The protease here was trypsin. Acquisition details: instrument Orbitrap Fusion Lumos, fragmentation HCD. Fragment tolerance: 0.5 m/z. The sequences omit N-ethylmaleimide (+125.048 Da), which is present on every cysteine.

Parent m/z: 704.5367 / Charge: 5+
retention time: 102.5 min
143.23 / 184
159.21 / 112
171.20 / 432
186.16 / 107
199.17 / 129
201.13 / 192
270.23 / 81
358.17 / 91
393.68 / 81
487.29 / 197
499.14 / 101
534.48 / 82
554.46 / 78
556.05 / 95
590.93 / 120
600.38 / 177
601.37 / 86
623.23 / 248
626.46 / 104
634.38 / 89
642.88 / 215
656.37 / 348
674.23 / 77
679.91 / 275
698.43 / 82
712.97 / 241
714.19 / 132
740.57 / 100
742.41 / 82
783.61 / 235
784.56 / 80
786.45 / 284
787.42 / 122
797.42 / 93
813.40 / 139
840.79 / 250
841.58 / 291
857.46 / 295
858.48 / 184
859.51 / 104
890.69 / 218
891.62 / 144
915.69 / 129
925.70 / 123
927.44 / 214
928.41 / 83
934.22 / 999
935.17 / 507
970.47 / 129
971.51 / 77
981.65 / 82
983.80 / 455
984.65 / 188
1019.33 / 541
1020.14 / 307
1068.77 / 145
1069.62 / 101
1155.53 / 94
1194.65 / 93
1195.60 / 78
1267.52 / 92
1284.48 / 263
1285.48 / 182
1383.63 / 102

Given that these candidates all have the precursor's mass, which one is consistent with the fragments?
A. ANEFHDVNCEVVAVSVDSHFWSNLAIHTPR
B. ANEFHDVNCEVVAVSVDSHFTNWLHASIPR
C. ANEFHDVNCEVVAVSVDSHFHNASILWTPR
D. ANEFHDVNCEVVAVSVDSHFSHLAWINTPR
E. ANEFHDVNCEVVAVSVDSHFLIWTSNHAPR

Option: D; peptide: ANEFHDVNCEVVAVSVDSHFSHLAWINTPR.

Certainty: high
Interpreted peaks: y16++ = 934.22, y18++ = 1019.33, y17++ = 983.80, y17+++ = 656.37, y7+ = 857.46, y6+ = 786.45, y18+++ = 679.91, b10+ = 1284.48, y16+++ = 623.23, y19+++ = 712.97, y13++ = 783.61, y15++ = 890.69, b10++ = 642.88, b8+ = 927.44, y4+ = 487.29, y7+ M+1 = 858.48, b10+ M+1 = 1285.48, y5+ = 600.38, y19++ = 1068.77, b7+ = 813.40, y8+ = 970.47, y6+ M+1 = 787.42, W immonium = 159.21, b2+ = 186.16, b11+ = 1383.63, b9+ = 1155.53, y10+ = 1194.65, b10-NH3+ = 1267.52, y5+ M+1 = 601.37, b8+ M+1 = 928.41, y10+ M+1 = 1195.60, y9++ = 554.46, y8+ M+1 = 971.51